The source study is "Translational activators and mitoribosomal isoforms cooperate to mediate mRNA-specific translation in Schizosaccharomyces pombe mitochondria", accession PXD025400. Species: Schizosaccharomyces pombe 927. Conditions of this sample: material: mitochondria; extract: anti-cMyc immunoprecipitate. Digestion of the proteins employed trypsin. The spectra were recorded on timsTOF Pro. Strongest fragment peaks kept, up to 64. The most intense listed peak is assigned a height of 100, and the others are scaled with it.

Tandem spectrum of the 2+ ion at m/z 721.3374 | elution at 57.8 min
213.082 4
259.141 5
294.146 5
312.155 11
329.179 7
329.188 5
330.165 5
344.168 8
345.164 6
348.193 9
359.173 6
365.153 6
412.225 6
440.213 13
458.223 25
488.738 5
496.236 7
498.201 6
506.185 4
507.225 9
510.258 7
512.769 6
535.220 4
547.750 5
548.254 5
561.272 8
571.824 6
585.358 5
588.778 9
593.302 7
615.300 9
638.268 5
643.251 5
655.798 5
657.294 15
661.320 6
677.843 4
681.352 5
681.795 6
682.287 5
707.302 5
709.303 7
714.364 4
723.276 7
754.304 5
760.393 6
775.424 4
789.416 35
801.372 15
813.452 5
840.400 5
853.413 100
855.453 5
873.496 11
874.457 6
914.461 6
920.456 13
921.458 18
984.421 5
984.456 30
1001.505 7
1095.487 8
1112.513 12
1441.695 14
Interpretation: ETVQMPVM(ox)YAEK
Confidence in the match: 0.99
Modified residues: oxidation on M8; Calculated monoisotopic mass: 1440.6629 Da; Precursor mass error: -1.8 ppm; Explained intensity: 50%; Species: Schizosaccharomyces pombe; Precursor neutral mass: 1440.660 Da; Stretches of unproven order: E1-V3, P6-V7, A10-K12
Matched peaks: 510.258 -> y4, 657.294 -> y5, 853.413 -> y7, 984.456 -> y8, 1112.513 -> y9, 330.165 -> b3, 458.223 -> b4, 1095.487 -> b9, 329.179 -> y3-H2O, 789.416 -> y7-CH4SO, 920.456 -> y8-CH4SO, 547.750 -> y9-H2O^2, 312.155 -> b3-H2O, 440.213 -> b4-H2O, 359.173 -> internal VQM, 507.225 -> internal PVM(ox)Y, 548.254 -> y9-H2O^2+i